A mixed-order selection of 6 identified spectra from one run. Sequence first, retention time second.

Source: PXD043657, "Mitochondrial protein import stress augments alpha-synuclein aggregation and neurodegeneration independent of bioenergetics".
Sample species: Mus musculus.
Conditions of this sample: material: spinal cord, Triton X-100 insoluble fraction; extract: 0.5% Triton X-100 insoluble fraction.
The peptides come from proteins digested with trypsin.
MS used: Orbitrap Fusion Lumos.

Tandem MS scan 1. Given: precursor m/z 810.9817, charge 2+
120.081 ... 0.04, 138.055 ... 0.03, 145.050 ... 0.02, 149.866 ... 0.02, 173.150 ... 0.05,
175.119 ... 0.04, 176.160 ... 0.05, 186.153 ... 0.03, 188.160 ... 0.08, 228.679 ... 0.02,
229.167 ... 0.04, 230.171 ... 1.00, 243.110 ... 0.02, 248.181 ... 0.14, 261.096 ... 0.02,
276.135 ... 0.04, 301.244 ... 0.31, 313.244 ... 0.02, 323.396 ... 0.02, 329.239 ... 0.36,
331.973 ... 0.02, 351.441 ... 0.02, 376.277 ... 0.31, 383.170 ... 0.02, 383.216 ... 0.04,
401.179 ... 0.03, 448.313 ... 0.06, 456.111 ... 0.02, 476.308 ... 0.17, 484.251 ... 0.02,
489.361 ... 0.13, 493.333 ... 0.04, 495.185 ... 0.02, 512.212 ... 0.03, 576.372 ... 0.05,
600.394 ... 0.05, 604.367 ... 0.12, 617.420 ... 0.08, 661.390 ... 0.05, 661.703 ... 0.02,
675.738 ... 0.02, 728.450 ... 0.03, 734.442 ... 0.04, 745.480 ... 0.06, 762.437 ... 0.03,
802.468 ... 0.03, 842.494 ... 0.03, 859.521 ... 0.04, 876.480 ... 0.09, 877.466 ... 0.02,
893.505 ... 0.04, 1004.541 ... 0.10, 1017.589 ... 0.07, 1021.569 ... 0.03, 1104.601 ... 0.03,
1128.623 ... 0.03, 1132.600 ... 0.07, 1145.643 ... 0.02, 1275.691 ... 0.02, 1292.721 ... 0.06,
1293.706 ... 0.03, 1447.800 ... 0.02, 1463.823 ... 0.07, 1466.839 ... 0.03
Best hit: [+229.1629]-VFQGTNQQIK[+229.1629]
Assignment confidence: 99%
Lower-ranked matches: none found
Fragment annotation:
120.081 ... 0.04 imm. F, 138.055 ... 0.03 n/a, 145.050 ... 0.02 n/a, 149.866 ... 0.02 n/a, 173.150 ... 0.05 n/a,
175.119 ... 0.04 n/a, 176.160 ... 0.05 n/a, 186.153 ... 0.03 n/a, 188.160 ... 0.08 n/a, 228.679 ... 0.02 n/a,
229.167 ... 0.04 n/a, 230.171 ... 1.00 intact tag, 243.110 ... 0.02 NQ internal, 248.181 ... 0.14 n/a, 261.096 ... 0.02 n/a,
276.135 ... 0.04 FQ internal, 301.244 ... 0.31 a1, 313.244 ... 0.02 n/a, 323.396 ... 0.02 n/a, 329.239 ... 0.36 b1,
331.973 ... 0.02 n/a, 351.441 ... 0.02 n/a, 376.277 ... 0.31 y1, 383.170 ... 0.02 n/a, 383.216 ... 0.04 n/a,
401.179 ... 0.03 QGTN internal, 448.313 ... 0.06 a2, 456.111 ... 0.02 n/a, 476.308 ... 0.17 b2, 484.251 ... 0.02 NQQI internal,
489.361 ... 0.13 y2, 493.333 ... 0.04 n/a, 495.185 ... 0.02 n/a, 512.212 ... 0.03 n/a, 576.372 ... 0.05 a3,
600.394 ... 0.05 y3-NH3, 604.367 ... 0.12 b3, 617.420 ... 0.08 y3, 661.390 ... 0.05 b4, 661.703 ... 0.02 n/a,
675.738 ... 0.02 n/a, 728.450 ... 0.03 y4-NH3, 734.442 ... 0.04 a5, 745.480 ... 0.06 y4, 762.437 ... 0.03 b5,
802.468 ... 0.03 parent-NH3++, 842.494 ... 0.03 y5-NH3, 859.521 ... 0.04 y5, 876.480 ... 0.09 b6, 877.466 ... 0.02 n/a,
893.505 ... 0.04 n/a, 1004.541 ... 0.10 b7, 1017.589 ... 0.07 y7, 1021.569 ... 0.03 n/a, 1104.601 ... 0.03 a8,
1128.623 ... 0.03 y8-NH3, 1132.600 ... 0.07 b8, 1145.643 ... 0.02 y8, 1275.691 ... 0.02 y9-NH3, 1292.721 ... 0.06 y9,
1293.706 ... 0.03 n/a, 1447.800 ... 0.02 n/a, 1463.823 ... 0.07 n/a, 1466.839 ... 0.03 n/a
RT (min): 65.2

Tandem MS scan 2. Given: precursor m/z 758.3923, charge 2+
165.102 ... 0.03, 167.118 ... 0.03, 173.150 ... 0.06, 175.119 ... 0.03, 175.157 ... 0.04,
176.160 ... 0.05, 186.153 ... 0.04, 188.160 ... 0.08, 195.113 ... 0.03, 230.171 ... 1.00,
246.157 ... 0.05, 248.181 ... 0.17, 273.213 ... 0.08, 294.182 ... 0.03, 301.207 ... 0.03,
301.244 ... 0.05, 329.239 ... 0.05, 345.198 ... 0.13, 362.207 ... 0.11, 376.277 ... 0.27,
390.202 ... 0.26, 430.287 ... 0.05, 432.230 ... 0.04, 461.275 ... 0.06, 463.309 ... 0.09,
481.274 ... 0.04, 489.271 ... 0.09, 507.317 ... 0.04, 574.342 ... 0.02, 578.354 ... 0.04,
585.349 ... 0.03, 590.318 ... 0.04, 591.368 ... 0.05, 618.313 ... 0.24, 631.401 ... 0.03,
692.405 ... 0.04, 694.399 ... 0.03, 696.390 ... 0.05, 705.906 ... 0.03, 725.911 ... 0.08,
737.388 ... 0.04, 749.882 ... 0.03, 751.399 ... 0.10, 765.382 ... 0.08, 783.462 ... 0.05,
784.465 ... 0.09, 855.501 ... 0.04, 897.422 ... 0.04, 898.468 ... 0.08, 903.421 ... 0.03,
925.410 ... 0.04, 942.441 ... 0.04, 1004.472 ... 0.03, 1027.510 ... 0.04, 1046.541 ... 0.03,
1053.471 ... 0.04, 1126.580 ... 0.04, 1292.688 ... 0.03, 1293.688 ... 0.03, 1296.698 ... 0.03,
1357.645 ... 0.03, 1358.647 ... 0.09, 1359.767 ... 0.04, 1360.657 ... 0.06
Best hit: [+229.1629]-C[+57.0215]VEFC[+57.0215]QSK[+229.1629]
Assignment confidence: 99%
Lower-ranked matches: none found
Fragment annotation:
165.102 ... 0.03 n/a, 167.118 ... 0.03 n/a, 173.150 ... 0.06 n/a, 175.119 ... 0.03 n/a, 175.157 ... 0.04 n/a,
176.160 ... 0.05 n/a, 186.153 ... 0.04 n/a, 188.160 ... 0.08 n/a, 195.113 ... 0.03 n/a, 230.171 ... 1.00 intact tag,
246.157 ... 0.05 n/a, 248.181 ... 0.17 n/a, 273.213 ... 0.08 n/a, 294.182 ... 0.03 n/a, 301.207 ... 0.03 n/a,
301.244 ... 0.05 n/a, 329.239 ... 0.05 n/a, 345.198 ... 0.13 n/a, 362.207 ... 0.11 a1, 376.277 ... 0.27 y1,
390.202 ... 0.26 b1, 430.287 ... 0.05 n/a, 432.230 ... 0.04 n/a, 461.275 ... 0.06 a2, 463.309 ... 0.09 y2,
481.274 ... 0.04 n/a, 489.271 ... 0.09 b2, 507.317 ... 0.04 n/a, 574.342 ... 0.02 y3-NH3, 578.354 ... 0.04 n/a,
585.349 ... 0.03 n/a, 590.318 ... 0.04 a3, 591.368 ... 0.05 y3, 618.313 ... 0.24 b3, 631.401 ... 0.03 n/a,
692.405 ... 0.04 n/a, 694.399 ... 0.03 n/a, 696.390 ... 0.05 n/a, 705.906 ... 0.03 n/a, 725.911 ... 0.08 n/a,
737.388 ... 0.04 a4, 749.882 ... 0.03 parent-NH3++, 751.399 ... 0.10 y4, 765.382 ... 0.08 b4, 783.462 ... 0.05 n/a,
784.465 ... 0.09 n/a, 855.501 ... 0.04 n/a, 897.422 ... 0.04 a5, 898.468 ... 0.08 y5, 903.421 ... 0.03 n/a,
925.410 ... 0.04 b5, 942.441 ... 0.04 n/a, 1004.472 ... 0.03 n/a, 1027.510 ... 0.04 y6, 1046.541 ... 0.03 n/a,
1053.471 ... 0.04 b6, 1126.580 ... 0.04 y7, 1292.688 ... 0.03 n/a, 1293.688 ... 0.03 n/a, 1296.698 ... 0.03 n/a,
1357.645 ... 0.03 n/a, 1358.647 ... 0.09 n/a, 1359.767 ... 0.04 n/a, 1360.657 ... 0.06 n/a
RT (min): 67.3

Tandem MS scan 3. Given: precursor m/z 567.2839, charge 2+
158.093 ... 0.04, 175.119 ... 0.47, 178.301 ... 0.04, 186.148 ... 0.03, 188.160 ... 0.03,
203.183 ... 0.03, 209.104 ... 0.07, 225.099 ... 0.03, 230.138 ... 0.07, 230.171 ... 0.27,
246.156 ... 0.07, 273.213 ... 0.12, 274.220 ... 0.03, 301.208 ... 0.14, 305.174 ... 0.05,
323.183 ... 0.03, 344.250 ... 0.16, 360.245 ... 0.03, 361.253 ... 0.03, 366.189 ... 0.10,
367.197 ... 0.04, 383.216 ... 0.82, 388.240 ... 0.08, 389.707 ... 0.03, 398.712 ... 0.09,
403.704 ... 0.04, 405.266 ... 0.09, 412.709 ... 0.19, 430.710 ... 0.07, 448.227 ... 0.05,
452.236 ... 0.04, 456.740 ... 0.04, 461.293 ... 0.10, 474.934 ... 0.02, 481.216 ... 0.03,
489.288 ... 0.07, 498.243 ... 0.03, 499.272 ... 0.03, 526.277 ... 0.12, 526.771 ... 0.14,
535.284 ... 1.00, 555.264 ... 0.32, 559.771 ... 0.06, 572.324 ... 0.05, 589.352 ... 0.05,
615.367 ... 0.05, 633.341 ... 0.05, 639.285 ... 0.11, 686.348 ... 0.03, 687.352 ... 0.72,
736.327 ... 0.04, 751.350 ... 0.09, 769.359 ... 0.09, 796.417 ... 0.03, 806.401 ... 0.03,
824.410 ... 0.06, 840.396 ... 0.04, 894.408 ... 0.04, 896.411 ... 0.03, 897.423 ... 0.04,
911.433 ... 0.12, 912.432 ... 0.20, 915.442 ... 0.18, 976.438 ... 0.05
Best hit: [+229.1629]-ASTM[+15.9949]DHAR
Assignment confidence: 99%
Lower-ranked matches: none found
Fragment annotation:
158.093 ... 0.04 y1-NH3, 175.119 ... 0.47 y1, 178.301 ... 0.04 n/a, 186.148 ... 0.03 n/a, 188.160 ... 0.03 n/a,
203.183 ... 0.03 n/a, 209.104 ... 0.07 n/a, 225.099 ... 0.03 n/a, 230.138 ... 0.07 n/a, 230.171 ... 0.27 intact tag,
246.156 ... 0.07 y2, 273.213 ... 0.12 a1, 274.220 ... 0.03 n/a, 301.208 ... 0.14 b1, 305.174 ... 0.05 n/a,
323.183 ... 0.03 n/a, 344.250 ... 0.16 n/a, 360.245 ... 0.03 a2, 361.253 ... 0.03 n/a, 366.189 ... 0.10 y3-NH3,
367.197 ... 0.04 n/a, 383.216 ... 0.82 y3, 388.240 ... 0.08 b2, 389.707 ... 0.03 n/a, 398.712 ... 0.09 n/a,
403.704 ... 0.04 n/a, 405.266 ... 0.09 n/a, 412.709 ... 0.19 n/a, 430.710 ... 0.07 n/a, 448.227 ... 0.05 n/a,
452.236 ... 0.04 n/a, 456.740 ... 0.04 n/a, 461.293 ... 0.10 a3, 474.934 ... 0.02 n/a, 481.216 ... 0.03 y4-NH3,
489.288 ... 0.07 b3, 498.243 ... 0.03 y4, 499.272 ... 0.03 n/a, 526.277 ... 0.12 n/a, 526.771 ... 0.14 n/a,
535.284 ... 1.00 parent-CH4SO++, 555.264 ... 0.32 n/a, 559.771 ... 0.06 n/a, 572.324 ... 0.05 b4-CH4SO, 589.352 ... 0.05 n/a,
615.367 ... 0.05 n/a, 633.341 ... 0.05 n/a, 639.285 ... 0.11 n/a, 686.348 ... 0.03 n/a, 687.352 ... 0.72 b5-CH4SO,
736.327 ... 0.04 n/a, 751.350 ... 0.09 b5, 769.359 ... 0.09 y7-CH4SO, 796.417 ... 0.03 n/a, 806.401 ... 0.03 n/a,
824.410 ... 0.06 b6-CH4SO, 840.396 ... 0.04 n/a, 894.408 ... 0.04 n/a, 896.411 ... 0.03 n/a, 897.423 ... 0.04 n/a,
911.433 ... 0.12 n/a, 912.432 ... 0.20 n/a, 915.442 ... 0.18 n/a, 976.438 ... 0.05 n/a
RT (min): 8.4

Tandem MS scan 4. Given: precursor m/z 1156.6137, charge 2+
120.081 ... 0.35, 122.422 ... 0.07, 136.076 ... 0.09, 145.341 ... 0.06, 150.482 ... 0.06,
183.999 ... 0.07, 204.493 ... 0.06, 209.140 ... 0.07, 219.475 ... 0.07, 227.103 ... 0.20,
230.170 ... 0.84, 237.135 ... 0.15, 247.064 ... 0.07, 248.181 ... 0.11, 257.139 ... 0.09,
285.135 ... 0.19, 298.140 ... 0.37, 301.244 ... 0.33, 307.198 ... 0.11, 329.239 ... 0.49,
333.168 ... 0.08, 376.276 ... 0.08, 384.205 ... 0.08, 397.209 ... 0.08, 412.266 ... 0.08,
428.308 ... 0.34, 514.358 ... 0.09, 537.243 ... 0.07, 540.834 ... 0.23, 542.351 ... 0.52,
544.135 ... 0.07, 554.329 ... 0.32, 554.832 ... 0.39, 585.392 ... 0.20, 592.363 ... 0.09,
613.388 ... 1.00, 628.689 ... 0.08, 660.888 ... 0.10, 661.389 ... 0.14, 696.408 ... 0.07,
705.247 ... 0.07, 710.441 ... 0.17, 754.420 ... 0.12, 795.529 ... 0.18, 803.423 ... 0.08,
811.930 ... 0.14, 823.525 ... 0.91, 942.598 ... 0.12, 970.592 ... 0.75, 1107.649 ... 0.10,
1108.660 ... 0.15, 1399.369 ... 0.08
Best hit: [+229.1629]-VVNAPIFHVNADDPEAVIY
Assignment confidence: 99%
Lower-ranked matches: none found
Fragment annotation:
120.081 ... 0.35 imm. F, 122.422 ... 0.07 n/a, 136.076 ... 0.09 imm. Y, 145.341 ... 0.06 n/a, 150.482 ... 0.06 n/a,
183.999 ... 0.07 n/a, 204.493 ... 0.06 n/a, 209.140 ... 0.07 HV-CO internal, 219.475 ... 0.07 n/a, 227.103 ... 0.20 PE internal,
230.170 ... 0.84 intact tag, 237.135 ... 0.15 HV internal, 247.064 ... 0.07 n/a, 248.181 ... 0.11 n/a, 257.139 ... 0.09 FH-CO internal,
285.135 ... 0.19 FH internal, 298.140 ... 0.37 PEA internal, 301.244 ... 0.33 a1, 307.198 ... 0.11 n/a, 329.239 ... 0.49 b1,
333.168 ... 0.08 n/a, 376.276 ... 0.08 n/a, 384.205 ... 0.08 FHV internal, 397.209 ... 0.08 PEAV internal, 412.266 ... 0.08 n/a,
428.308 ... 0.34 b2, 514.358 ... 0.09 a3, 537.243 ... 0.07 n/a, 540.834 ... 0.23 n/a, 542.351 ... 0.52 b3,
544.135 ... 0.07 n/a, 554.329 ... 0.32 n/a, 554.832 ... 0.39 n/a, 585.392 ... 0.20 a4, 592.363 ... 0.09 n/a,
613.388 ... 1.00 b4, 628.689 ... 0.08 n/a, 660.888 ... 0.10 b10++, 661.389 ... 0.14 b10++ M+1, 696.408 ... 0.07 b11++,
705.247 ... 0.07 n/a, 710.441 ... 0.17 b5, 754.420 ... 0.12 n/a, 795.529 ... 0.18 a6, 803.423 ... 0.08 n/a,
811.930 ... 0.14 n/a, 823.525 ... 0.91 b6, 942.598 ... 0.12 a7, 970.592 ... 0.75 b7, 1107.649 ... 0.10 b8,
1108.660 ... 0.15 n/a, 1399.369 ... 0.08 n/a
RT (min): 116.6

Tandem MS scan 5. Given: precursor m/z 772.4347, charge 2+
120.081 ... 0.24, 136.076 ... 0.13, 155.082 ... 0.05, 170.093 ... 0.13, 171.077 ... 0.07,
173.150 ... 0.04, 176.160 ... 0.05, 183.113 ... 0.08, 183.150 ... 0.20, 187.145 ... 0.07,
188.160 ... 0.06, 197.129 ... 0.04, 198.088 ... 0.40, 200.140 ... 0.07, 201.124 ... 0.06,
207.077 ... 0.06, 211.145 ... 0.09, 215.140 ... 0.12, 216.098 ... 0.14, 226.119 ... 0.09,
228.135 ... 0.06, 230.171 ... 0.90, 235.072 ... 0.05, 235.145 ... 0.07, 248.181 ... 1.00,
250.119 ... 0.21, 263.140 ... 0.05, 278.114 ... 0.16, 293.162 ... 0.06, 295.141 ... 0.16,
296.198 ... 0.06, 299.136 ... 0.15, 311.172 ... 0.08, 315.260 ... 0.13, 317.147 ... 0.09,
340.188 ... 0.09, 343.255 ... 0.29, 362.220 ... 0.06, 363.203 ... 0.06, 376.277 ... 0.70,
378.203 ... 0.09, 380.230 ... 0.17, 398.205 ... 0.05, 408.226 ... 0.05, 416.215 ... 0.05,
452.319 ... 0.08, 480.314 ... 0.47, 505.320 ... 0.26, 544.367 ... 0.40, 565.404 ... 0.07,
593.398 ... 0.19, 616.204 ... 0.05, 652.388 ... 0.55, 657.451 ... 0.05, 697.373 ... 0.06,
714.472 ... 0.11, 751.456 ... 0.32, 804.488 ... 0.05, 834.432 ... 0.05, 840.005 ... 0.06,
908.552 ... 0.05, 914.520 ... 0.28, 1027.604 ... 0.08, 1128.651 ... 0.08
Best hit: TSQVTLYVFEK[+229.1629]
Assignment confidence: 99%
Lower-ranked matches: none found
Fragment annotation:
120.081 ... 0.24 imm. F, 136.076 ... 0.13 imm. Y, 155.082 ... 0.05 n/a, 170.093 ... 0.13 n/a, 171.077 ... 0.07 b2-H2O,
173.150 ... 0.04 n/a, 176.160 ... 0.05 n/a, 183.113 ... 0.08 n/a, 183.150 ... 0.20 n/a, 187.145 ... 0.07 n/a,
188.160 ... 0.06 n/a, 197.129 ... 0.04 n/a, 198.088 ... 0.40 n/a, 200.140 ... 0.07 n/a, 201.124 ... 0.06 n/a,
207.077 ... 0.06 n/a, 211.145 ... 0.09 n/a, 215.140 ... 0.12 n/a, 216.098 ... 0.14 n/a, 226.119 ... 0.09 n/a,
228.135 ... 0.06 n/a, 230.171 ... 0.90 intact tag, 235.072 ... 0.05 n/a, 235.145 ... 0.07 n/a, 248.181 ... 1.00 n/a,
250.119 ... 0.21 n/a, 263.140 ... 0.05 n/a, 278.114 ... 0.16 n/a, 293.162 ... 0.06 n/a, 295.141 ... 0.16 n/a,
296.198 ... 0.06 n/a, 299.136 ... 0.15 b3-H2O, 311.172 ... 0.08 n/a, 315.260 ... 0.13 n/a, 317.147 ... 0.09 b3,
340.188 ... 0.09 n/a, 343.255 ... 0.29 n/a, 362.220 ... 0.06 n/a, 363.203 ... 0.06 n/a, 376.277 ... 0.70 y1,
378.203 ... 0.09 TLY internal, 380.230 ... 0.17 n/a, 398.205 ... 0.05 b4-H2O, 408.226 ... 0.05 n/a, 416.215 ... 0.05 b4,
452.319 ... 0.08 n/a, 480.314 ... 0.47 n/a, 505.320 ... 0.26 y2, 544.367 ... 0.40 n/a, 565.404 ... 0.07 n/a,
593.398 ... 0.19 n/a, 616.204 ... 0.05 n/a, 652.388 ... 0.55 y3, 657.451 ... 0.05 n/a, 697.373 ... 0.06 n/a,
714.472 ... 0.11 n/a, 751.456 ... 0.32 y4, 804.488 ... 0.05 n/a, 834.432 ... 0.05 n/a, 840.005 ... 0.06 n/a,
908.552 ... 0.05 n/a, 914.520 ... 0.28 y5, 1027.604 ... 0.08 y6, 1128.651 ... 0.08 y7
RT (min): 88.8

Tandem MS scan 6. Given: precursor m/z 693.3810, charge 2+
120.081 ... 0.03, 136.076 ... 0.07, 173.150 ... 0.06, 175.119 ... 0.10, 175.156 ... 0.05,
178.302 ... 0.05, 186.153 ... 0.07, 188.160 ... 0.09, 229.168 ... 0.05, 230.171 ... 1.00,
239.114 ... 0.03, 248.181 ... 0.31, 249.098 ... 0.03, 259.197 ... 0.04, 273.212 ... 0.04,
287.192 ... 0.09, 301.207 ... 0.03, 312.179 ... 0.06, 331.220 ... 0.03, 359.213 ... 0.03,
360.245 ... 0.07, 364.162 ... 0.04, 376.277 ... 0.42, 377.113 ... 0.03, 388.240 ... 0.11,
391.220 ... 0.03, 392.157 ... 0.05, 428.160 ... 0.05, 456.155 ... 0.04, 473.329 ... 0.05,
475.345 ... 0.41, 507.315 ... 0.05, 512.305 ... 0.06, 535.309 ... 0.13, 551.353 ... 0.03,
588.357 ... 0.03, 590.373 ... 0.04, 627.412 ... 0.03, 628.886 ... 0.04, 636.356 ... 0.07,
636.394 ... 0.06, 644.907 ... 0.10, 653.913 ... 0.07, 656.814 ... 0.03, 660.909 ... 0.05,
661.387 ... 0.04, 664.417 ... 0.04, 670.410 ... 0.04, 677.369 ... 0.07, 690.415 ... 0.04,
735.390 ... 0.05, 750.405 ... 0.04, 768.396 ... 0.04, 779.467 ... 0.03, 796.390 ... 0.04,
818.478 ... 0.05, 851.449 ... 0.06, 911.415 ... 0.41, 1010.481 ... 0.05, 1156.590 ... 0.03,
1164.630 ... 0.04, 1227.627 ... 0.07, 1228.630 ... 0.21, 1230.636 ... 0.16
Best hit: [+229.1629]-GTFTC[+57.0215]DVK[+229.1629]
Assignment confidence: 99%
Lower-ranked matches: none found
Fragment annotation:
120.081 ... 0.03 imm. F, 136.076 ... 0.07 n/a, 173.150 ... 0.06 n/a, 175.119 ... 0.10 n/a, 175.156 ... 0.05 n/a,
178.302 ... 0.05 n/a, 186.153 ... 0.07 n/a, 188.160 ... 0.09 n/a, 229.168 ... 0.05 n/a, 230.171 ... 1.00 intact tag,
239.114 ... 0.03 n/a, 248.181 ... 0.31 n/a, 249.098 ... 0.03 n/a, 259.197 ... 0.04 a1, 273.212 ... 0.04 n/a,
287.192 ... 0.09 b1, 301.207 ... 0.03 n/a, 312.179 ... 0.06 n/a, 331.220 ... 0.03 n/a, 359.213 ... 0.03 n/a,
360.245 ... 0.07 a2, 364.162 ... 0.04 n/a, 376.277 ... 0.42 y1, 377.113 ... 0.03 TC[+57.0215]D internal, 388.240 ... 0.11 b2,
391.220 ... 0.03 n/a, 392.157 ... 0.05 n/a, 428.160 ... 0.05 n/a, 456.155 ... 0.04 n/a, 473.329 ... 0.05 n/a,
475.345 ... 0.41 y2, 507.315 ... 0.05 a3, 512.305 ... 0.06 n/a, 535.309 ... 0.13 b3, 551.353 ... 0.03 n/a,
588.357 ... 0.03 n/a, 590.373 ... 0.04 y3, 627.412 ... 0.03 n/a, 628.886 ... 0.04 n/a, 636.356 ... 0.07 b4,
636.394 ... 0.06 n/a, 644.907 ... 0.10 n/a, 653.913 ... 0.07 n/a, 656.814 ... 0.03 n/a, 660.909 ... 0.05 n/a,
661.387 ... 0.04 n/a, 664.417 ... 0.04 n/a, 670.410 ... 0.04 n/a, 677.369 ... 0.07 n/a, 690.415 ... 0.04 n/a,
735.390 ... 0.05 n/a, 750.405 ... 0.04 y4, 768.396 ... 0.04 a5, 779.467 ... 0.03 n/a, 796.390 ... 0.04 b5,
818.478 ... 0.05 n/a, 851.449 ... 0.06 y5, 911.415 ... 0.41 b6, 1010.481 ... 0.05 b7, 1156.590 ... 0.03 n/a,
1164.630 ... 0.04 n/a, 1227.627 ... 0.07 n/a, 1228.630 ... 0.21 n/a, 1230.636 ... 0.16 n/a
RT (min): 66.0